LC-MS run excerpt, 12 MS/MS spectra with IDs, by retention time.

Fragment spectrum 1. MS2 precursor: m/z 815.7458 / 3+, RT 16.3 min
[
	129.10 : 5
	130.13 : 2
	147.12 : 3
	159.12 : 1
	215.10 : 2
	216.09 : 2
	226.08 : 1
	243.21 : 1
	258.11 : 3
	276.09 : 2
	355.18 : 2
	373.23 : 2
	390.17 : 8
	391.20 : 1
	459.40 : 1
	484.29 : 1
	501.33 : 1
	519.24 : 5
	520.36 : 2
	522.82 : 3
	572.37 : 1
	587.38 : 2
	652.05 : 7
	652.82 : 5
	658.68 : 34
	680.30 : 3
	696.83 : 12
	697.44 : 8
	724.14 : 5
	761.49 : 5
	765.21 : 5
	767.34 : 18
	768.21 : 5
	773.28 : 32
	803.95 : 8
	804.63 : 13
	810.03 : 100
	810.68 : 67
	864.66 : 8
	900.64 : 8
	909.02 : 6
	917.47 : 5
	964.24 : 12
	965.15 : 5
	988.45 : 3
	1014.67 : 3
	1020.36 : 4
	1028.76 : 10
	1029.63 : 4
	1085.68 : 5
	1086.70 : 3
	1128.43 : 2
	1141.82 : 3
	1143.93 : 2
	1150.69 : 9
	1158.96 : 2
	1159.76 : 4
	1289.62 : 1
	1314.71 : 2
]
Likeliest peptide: ELDDTRASREEILAQAKENEK
P(correct): 99%
Error: +0.5 ppm
Order not fixed by the main ion series: L2-D3, T5-R9, A14-Q15, A16-K17
Peak annotations: y1-H2O (129.10) | y1 (147.12) | a2 (215.10) | y2-H2O (258.11) | y3 (390.17) | y3 13C (391.20) | y4 (519.24) | y4 13C (520.36) | b9(2+) (522.82) | b11(2+) (652.05) | y17(3+) (658.68) | y18(3+) (696.83) | b13(2+) (765.21) | b20(3+) or y20-NH3(3+) (767.34) | precursor-H2O(3+) (810.03) | b15(2+) (864.66) | y8 (917.47) | b17(2+) (964.24) | b18(2+) (1028.76) | b19(2+) (1085.68) | y20(2+) (1158.96)

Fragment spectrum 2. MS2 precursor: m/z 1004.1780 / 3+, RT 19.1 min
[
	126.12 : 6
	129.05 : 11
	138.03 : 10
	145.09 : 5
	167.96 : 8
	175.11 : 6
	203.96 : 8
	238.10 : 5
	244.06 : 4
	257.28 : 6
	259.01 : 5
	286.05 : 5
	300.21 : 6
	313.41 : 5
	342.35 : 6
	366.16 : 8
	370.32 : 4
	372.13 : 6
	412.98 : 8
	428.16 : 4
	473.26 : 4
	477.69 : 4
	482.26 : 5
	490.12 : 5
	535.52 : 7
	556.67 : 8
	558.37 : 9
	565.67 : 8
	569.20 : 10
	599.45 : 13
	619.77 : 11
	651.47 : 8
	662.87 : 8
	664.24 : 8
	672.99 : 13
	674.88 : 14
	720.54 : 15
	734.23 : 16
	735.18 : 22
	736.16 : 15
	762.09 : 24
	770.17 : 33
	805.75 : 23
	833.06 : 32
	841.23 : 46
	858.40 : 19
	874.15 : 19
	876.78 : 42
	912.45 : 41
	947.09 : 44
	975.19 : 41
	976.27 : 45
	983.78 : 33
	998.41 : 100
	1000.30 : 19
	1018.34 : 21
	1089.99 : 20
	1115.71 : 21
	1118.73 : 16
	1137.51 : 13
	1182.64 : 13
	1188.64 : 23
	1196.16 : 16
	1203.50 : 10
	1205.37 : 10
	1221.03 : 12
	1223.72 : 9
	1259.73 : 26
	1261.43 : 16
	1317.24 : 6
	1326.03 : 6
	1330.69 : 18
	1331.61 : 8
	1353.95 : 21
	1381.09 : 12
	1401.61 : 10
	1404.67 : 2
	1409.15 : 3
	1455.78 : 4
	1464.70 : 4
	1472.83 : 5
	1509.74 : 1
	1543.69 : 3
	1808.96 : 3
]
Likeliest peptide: QQAYRDKLAQQHAAAAAAAAAATNQQGSAK
P(correct): 98%
Error: -0.2 ppm
Order not fixed by the main ion series: A3-R5, D6-Q10, Q11-H12, T23-Q25, Q26-G27, S28-K30
Peak annotations: y1-H2O or b2(2+) (129.05) | b2 (257.28) | a3 (300.21) | y5 (490.12) | b12(2+) or a6 (734.23) | b13(2+) (770.17) | b14(2+) (805.75) | b16(2+) (876.78) | b17(2+) (912.45) | b18(2+) (947.09) | y10 (975.19) | precursor-H2O(3+) (998.41) | b20(2+) (1018.34) | b22(2+) (1089.99) | y25(2+) (1182.64) | y13 (1188.64) | y14 (1259.73) | b25(2+) (1261.43) | y15 or b11 (1330.69) | b27(2+) (1353.95) | y16 (1401.61) | y17-NH3 (1455.78) | y17 (1472.83) | y18 (1543.69) | y20 (1808.96)

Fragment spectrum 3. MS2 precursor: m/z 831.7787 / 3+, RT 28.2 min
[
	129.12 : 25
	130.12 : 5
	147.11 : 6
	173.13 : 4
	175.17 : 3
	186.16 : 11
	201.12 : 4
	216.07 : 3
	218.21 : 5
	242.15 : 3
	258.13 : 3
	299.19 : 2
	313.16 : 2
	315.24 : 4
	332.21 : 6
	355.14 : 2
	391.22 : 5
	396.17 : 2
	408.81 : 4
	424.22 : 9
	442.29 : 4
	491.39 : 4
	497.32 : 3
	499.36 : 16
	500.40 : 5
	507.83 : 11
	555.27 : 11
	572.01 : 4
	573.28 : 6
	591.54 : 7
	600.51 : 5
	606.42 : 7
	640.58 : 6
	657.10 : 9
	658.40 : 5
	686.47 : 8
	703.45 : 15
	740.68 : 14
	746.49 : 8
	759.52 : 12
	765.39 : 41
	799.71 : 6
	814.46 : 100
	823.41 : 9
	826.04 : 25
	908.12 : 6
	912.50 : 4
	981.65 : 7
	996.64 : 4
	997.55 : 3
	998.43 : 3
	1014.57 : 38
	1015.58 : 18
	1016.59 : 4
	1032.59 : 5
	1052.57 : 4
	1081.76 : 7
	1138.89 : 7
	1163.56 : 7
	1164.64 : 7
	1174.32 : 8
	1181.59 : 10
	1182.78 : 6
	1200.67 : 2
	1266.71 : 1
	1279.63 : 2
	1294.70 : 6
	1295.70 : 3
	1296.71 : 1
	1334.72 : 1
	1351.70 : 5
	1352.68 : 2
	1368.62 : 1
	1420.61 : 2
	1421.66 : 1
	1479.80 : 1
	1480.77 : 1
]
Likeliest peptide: AEGPGLNRTGVELGKPTHFTVNAK
P(correct): 99%
Error: +0.3 ppm
Order not fixed by the main ion series: A1-E2, G5-T9, G10-V11, P16-T17, T20-V21
Peak annotations: y1-H2O (129.12) | y1 (147.11) | a2 (173.13) | y2 (218.21) | b3 (258.13) | y3-NH3 (315.24) | y3 (332.21) | b4 (355.14) | y7(2+) (408.81) | a6 (497.32) | y9(2+) (507.83) | y10(2+) (572.01) | y11(2+) (600.51) | y12(2+) (657.10) | b15(2+) (740.68) | y22(3+) (765.39) | y15(2+) (799.71) | precursor-H2O(3+) (826.04) | b18(2+) (908.12) | b19(2+) (981.65) | y9-H2O (996.64) | y9 (1014.57) | y9 13C (1015.58) | b11 (1052.57) | b21(2+) (1081.76) | b12-H2O (1163.56) | b23(2+) (1174.32) | b12 (1181.59) | b12 13C (1182.78) | b13 (1294.70) | b13 13C (1295.70) | b14 (1351.70) | b14 13C (1352.68) | b15 (1479.80) | b15 13C (1480.77)

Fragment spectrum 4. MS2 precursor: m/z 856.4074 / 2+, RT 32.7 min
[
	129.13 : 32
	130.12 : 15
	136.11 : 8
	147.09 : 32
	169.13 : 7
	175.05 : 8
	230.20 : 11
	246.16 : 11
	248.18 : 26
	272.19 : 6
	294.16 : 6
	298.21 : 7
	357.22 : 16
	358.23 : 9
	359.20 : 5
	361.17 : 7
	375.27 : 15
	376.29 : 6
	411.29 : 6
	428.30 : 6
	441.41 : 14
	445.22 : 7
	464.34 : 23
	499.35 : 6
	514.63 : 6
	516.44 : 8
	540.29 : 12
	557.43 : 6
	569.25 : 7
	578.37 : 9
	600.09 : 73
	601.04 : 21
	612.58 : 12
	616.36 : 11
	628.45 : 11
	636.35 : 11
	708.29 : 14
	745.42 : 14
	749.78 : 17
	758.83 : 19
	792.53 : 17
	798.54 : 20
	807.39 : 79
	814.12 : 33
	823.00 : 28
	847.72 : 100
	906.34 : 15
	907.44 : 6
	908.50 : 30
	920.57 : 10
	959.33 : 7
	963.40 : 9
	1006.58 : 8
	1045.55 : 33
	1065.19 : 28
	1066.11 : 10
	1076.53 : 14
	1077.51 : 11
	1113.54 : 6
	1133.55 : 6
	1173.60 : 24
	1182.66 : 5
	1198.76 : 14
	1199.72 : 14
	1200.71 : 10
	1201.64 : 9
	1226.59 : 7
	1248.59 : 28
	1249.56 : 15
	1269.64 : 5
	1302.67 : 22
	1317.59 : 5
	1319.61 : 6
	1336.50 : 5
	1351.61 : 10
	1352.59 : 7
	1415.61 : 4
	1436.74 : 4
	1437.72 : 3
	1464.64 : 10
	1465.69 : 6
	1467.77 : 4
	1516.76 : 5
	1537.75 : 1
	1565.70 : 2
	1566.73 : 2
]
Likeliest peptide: GSSQREFNGLGDCLTK
P(correct): 99%
Error: +0.4 ppm
Order not fixed by the main ion series: G1-R5, E6-F7
Peak annotations: y1-H2O (129.13) | y1 (147.09) | y2-H2O (230.20) | y2 (248.18) | y3 (361.17) | y4 (464.34) | b5-NH3 (499.35) | b5 (516.44) | b6-NH3 (628.45) | y6 (636.35) | b7 (792.53) | precursor-H2O(2+) (847.72) | b8 (906.34) | b8 13C (907.44) | y9 (920.57) | b9 (963.40) | b10 (1076.53) | b10 13C (1077.51) | b11 (1133.55) | b12 (1248.59) | b12 13C (1249.56) | b13 (1351.61) | a14 (1436.74) | b14 (1464.64) | b14 13C (1465.69) | a15 (1537.75) | b15 (1565.70)

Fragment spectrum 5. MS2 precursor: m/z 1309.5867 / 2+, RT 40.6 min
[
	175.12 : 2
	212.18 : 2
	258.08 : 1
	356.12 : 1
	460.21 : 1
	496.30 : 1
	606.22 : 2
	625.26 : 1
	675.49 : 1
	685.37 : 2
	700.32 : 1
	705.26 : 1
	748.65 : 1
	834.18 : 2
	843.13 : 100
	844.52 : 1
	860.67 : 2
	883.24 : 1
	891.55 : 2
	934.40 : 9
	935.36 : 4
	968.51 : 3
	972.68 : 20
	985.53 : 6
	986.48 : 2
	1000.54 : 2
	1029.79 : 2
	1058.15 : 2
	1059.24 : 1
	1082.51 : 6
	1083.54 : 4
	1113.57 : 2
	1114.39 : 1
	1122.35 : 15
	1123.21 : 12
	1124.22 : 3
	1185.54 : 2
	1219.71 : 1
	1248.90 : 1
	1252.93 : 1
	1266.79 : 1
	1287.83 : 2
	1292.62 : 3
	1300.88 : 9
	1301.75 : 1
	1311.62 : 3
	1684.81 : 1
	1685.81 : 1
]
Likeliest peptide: ASAVGSSDSGDPGCLEAEPGELERER
P(correct): 90%
Error: +1.0 ppm
Order not fixed by the main ion series: A1-D8, S9-D11, P12-E18, P19-E25
Peak annotations: y1 (175.12) | y15-H2O(2+) (834.18) | y15(2+) (843.13) | b11 (934.40) | b11 13C (935.36) | y8-NH3 (968.51) | y18(2+) (972.68) | y8 (985.53) | y8 13C (986.48) | precursor-H2O(2+) (1300.88)

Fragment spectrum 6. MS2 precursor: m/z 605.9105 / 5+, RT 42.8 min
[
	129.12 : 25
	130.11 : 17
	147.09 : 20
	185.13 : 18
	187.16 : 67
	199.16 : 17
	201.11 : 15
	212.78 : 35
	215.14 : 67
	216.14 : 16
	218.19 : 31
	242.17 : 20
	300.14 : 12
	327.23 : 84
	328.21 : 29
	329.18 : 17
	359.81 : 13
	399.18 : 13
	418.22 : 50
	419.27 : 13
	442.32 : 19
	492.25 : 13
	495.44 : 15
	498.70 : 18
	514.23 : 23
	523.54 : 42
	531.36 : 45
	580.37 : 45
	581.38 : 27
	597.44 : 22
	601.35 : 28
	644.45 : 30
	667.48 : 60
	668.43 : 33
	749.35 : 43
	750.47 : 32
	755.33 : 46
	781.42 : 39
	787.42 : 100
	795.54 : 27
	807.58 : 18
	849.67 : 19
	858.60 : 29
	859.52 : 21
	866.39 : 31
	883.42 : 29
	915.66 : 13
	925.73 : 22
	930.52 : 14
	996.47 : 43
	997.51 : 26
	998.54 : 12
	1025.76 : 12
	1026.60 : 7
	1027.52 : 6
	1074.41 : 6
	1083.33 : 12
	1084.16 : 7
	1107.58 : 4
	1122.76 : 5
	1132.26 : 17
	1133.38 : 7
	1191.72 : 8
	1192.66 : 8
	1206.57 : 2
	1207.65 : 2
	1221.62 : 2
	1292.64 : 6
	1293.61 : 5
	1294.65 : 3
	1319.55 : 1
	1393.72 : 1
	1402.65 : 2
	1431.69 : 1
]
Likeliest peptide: RGLPVGSPPDSIVSPHHTSEDSELIAEAK
P(correct): 99%
Error: +0.3 ppm
Order not fixed by the main ion series: R1-L3, V5-G6, P8-D10, S11-I12, V13-H17, T18-E23, A26-E27
Peak annotations: a1 or y1-H2O (129.12) | y1 (147.09) | y2-NH3 (201.11) | b4(2+) (212.78) | y2 (218.19) | b3 (327.23) | y4 (418.22) | y4 13C (419.27) | y5-NH3 (514.23) | y5 (531.36) | b6 (580.37) | y6 (644.45) | b7 (667.48) | b7 13C (668.43) | y22(3+) (787.42) | b17-H2O(2+) (858.60) | y17(2+) (925.73) | y19(2+) (1025.76) | y20(2+) or b21(2+) (1083.33) | y21-H2O(2+) (1122.76) | b23(2+) or y11 (1191.72) | y12 (1292.64) | y12 13C (1293.61)

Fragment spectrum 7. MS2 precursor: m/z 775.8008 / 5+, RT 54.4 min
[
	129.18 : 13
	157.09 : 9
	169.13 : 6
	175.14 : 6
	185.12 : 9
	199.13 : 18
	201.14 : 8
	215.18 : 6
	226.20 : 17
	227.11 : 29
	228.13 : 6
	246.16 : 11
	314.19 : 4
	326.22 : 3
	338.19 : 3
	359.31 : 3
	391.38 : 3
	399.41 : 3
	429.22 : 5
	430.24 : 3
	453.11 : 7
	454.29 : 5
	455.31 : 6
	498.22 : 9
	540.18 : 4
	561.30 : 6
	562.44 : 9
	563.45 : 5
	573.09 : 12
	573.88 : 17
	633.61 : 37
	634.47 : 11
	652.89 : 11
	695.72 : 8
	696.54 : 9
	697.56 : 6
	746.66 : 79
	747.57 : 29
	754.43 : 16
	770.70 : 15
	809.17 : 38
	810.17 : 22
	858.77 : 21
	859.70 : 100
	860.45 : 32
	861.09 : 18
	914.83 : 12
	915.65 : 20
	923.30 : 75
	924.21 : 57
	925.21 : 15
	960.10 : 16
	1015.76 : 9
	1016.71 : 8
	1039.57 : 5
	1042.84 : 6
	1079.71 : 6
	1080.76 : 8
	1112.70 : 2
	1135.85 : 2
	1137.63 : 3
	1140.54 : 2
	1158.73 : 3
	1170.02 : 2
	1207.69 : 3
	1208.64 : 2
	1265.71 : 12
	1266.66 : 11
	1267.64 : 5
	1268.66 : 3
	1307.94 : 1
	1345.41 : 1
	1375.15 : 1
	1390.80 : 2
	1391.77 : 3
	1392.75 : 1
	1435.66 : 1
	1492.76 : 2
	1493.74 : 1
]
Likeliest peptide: ALPKPVEKVPVCEPEVELAEPEPEPELEHVREEK
P(correct): 99%
Error: -0.9 ppm
Order not fixed by the main ion series: A1-L2, P3-V11, C12-E13, P14-E15, L18-E20, P21-E24, P25-E26, L27-E28, H29-V30, R31-K34
Peak annotations: y1-H2O (129.18) | a2 (157.09) | b2 (185.12) | y6(2+) (399.41) | y4 (561.30) | y10(2+) (633.61) | b13(2+) (695.72) | y12(2+) or b21-H2O(3+) (746.66) | b15(2+) (809.17) | b16(2+) (858.77) | y14(2+) (859.70) | b17(2+) (923.30) | y8 (1039.57) | b20(2+) (1079.71) | y18(2+) (1080.76) | b11 (1158.73) | y10 (1265.71) | y10 13C (1266.66) | b13 (1390.80)

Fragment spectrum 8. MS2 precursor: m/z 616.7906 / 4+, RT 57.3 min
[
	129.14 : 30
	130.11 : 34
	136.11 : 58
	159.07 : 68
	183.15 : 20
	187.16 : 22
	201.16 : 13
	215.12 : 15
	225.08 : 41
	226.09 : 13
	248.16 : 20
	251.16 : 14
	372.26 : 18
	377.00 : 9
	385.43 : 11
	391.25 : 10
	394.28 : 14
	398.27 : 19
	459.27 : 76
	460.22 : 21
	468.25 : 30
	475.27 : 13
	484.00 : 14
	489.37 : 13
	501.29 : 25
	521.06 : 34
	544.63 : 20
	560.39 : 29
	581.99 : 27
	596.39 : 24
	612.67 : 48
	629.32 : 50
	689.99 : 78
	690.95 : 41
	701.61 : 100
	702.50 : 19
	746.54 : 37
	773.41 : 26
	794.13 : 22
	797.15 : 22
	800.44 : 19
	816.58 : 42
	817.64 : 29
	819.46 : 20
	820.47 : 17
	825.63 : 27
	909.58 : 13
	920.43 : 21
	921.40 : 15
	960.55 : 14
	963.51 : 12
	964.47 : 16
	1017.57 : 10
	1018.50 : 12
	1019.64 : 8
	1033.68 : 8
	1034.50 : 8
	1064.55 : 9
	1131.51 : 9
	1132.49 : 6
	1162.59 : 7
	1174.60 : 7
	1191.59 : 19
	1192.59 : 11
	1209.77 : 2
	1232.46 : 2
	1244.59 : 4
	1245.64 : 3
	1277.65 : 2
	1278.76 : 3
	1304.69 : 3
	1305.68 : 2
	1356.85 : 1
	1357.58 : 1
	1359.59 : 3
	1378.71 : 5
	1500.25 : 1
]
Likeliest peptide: SHFEQWGTLTDCVVMRDPNTK
P(correct): 99%
Error: +0.9 ppm
Order not fixed by the main ion series: S1-H2, C12-V13, V14-D17, P18-N19, T20-K21
Peak annotations: y1-H2O (129.14) | y1-NH3 (130.11) | immonium W (159.07) | b2 (225.08) | y2 (248.16) | b4(2+) (251.16) | b3 (372.26) | y4 (459.27) | y4 13C (460.22) | b4 (501.29) | y10(2+) (581.99) | b5 (629.32) | y12(2+) (689.99) | y13(2+) (746.54) | y14(2+) (797.15) | y15-H2O(2+) (816.58) | y15(2+) (825.63) | y16-H2O(2+) (909.58) | y8 (960.55) | y10 (1162.59) | y11 (1277.65) | y12 (1378.71)

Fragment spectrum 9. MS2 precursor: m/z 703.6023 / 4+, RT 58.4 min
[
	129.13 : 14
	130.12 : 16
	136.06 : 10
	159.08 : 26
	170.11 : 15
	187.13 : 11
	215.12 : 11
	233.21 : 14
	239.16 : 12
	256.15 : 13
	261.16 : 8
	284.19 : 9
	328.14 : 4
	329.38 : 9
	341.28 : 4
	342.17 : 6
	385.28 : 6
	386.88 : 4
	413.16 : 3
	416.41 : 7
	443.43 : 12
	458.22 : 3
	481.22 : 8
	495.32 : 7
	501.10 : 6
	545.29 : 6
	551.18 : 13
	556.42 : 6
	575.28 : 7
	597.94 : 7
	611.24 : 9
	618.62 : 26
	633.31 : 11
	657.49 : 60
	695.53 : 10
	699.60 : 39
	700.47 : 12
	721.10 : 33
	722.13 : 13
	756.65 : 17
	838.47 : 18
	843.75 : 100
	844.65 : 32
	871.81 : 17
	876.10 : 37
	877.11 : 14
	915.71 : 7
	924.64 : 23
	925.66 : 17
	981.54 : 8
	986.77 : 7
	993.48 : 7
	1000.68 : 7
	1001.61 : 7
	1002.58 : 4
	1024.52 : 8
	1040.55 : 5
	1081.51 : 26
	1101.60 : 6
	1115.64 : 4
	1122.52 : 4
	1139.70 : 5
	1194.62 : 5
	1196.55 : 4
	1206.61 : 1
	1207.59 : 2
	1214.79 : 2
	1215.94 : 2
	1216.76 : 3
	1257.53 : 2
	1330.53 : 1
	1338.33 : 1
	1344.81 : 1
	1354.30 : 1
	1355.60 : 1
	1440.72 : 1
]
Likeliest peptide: WPPEDDVCKTEAPEDVDLDLKKLR
P(correct): 99%
Error: +0.2 ppm
Order not fixed by the main ion series: P3-K9, T10-E11, P13-E14, D15-V16, L20-K21, K22-R24
Peak annotations: immonium W (159.08) | a2 (256.15) | b2 (284.19) | y5(2+) (329.38) | y6(2+) (386.88) | y3 (416.41) | y7(2+) (443.43) | y12(3+) (481.22) | y8(2+) (501.10) | y5 (657.49) | y12(2+) (721.10) | y13(2+) (756.65) | y22(3+) (843.75) | y15(2+) (871.81) | y23(3+) (876.10) | y8 (1000.68) | y10 (1214.79) | y12 (1440.72)

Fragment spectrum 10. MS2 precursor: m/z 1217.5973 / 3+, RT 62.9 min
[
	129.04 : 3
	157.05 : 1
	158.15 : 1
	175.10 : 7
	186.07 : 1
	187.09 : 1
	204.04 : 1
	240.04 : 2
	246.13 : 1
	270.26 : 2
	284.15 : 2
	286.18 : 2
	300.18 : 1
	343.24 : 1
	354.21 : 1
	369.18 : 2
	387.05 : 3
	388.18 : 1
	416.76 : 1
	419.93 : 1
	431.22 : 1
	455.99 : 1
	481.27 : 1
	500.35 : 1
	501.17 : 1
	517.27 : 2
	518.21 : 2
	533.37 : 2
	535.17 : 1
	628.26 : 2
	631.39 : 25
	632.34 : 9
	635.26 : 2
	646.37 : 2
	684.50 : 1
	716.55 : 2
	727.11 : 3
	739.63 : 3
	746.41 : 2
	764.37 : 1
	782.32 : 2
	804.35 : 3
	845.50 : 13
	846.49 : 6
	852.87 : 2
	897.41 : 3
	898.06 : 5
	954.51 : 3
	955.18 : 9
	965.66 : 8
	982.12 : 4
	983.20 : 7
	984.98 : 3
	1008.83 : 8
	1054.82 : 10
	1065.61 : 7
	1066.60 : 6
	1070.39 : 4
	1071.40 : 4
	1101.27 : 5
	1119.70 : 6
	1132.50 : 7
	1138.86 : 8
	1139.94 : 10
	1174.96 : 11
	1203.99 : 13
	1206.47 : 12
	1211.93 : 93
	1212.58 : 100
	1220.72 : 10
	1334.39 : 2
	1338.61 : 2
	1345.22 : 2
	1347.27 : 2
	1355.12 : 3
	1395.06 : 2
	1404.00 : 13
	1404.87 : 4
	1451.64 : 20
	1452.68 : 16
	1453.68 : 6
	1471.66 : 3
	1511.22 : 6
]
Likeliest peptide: EKLQEEMLQREEAESTLQSFRQDVDNASLAR
P(correct): 90%
Error: +1.6 ppm
Order not fixed by the main ion series: E1-E5, M7-E12, A13-E14, S15-F20, R21-D23, V24-D25, N26-A30
Peak annotations: y1 (175.10) | b5 (628.26) | y6 (631.39) | y6 13C (632.34) | y8 (845.50) | y8 13C (846.49) | y17(2+) (954.51) | y25(3+) (965.66) | y26(3+) (1008.83) | y19(2+) (1054.82) | b20(2+) (1203.99) | precursor-H2O(3+) (1211.93) | b23(2+) (1404.00)

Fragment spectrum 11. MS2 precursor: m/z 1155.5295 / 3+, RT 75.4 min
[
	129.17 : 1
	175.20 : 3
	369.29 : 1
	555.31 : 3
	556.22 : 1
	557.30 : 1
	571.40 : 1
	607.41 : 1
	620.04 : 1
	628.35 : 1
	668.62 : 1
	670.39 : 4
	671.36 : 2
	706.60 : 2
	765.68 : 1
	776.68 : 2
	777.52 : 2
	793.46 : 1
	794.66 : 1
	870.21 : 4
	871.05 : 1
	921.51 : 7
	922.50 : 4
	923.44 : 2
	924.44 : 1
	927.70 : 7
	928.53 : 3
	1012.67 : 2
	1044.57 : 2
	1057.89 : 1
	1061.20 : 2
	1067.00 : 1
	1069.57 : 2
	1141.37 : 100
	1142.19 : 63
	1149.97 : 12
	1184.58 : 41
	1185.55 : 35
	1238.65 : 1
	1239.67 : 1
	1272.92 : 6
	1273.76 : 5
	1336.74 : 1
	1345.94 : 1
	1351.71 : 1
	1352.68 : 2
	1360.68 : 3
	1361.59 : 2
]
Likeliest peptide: RGFGFVEFEDPRDADDAVYELDGKELCSER
P(correct): 90%
Error: +1.2 ppm
Order not fixed by the main ion series: R1-D10, P11-D15, A17-D22, G23-E29
Peak annotations: y1 (175.20) | b15(2+) (870.21) | b16(2+) (927.70) | y20(2+) (1141.37) | b10 (1184.58) | b10 13C (1185.55) | b22(2+) (1272.92)

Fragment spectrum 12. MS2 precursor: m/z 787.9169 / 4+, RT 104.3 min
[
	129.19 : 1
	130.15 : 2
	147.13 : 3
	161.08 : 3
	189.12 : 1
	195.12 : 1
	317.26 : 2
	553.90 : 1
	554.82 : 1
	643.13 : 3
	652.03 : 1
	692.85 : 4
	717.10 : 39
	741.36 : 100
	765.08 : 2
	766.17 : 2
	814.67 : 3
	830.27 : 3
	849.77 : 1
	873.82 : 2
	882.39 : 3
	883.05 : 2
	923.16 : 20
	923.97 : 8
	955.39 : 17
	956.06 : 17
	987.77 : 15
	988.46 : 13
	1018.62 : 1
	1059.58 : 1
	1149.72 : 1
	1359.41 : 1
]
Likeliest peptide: GMPPPSNWRQPELPEVIAMLGFRLDAVK
P(correct): 90%
Error: +0.7 ppm
Order not fixed by the main ion series: G1-M2, P5-L13, P14-E15, V16-D25, A26-V27
Peak annotations: y1 (147.13) | a2 (161.08) | b2 (189.12) | y3 (317.26) | y13(2+) (717.10) | y15(2+) (830.27) | y24(3+) (923.16) | y25(3+) (955.39) | b17-H2O(2+) (956.06) | y26(3+) (987.77)

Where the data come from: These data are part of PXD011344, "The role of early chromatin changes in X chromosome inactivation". Taxon: Mus musculus. Recorded for this sample: strain: TX1072 female embryonic stem cell line or derived clone; material: embryonic stem cell nuclear extract; extract: anti-FLAG immunoprecipitation, on-bead digest. The protein sample was treated with trypsin for digestion. The instrument was Orbitrap Fusion, and the fragmentation method was HCD. Fragment tolerance: 0.5 m/z.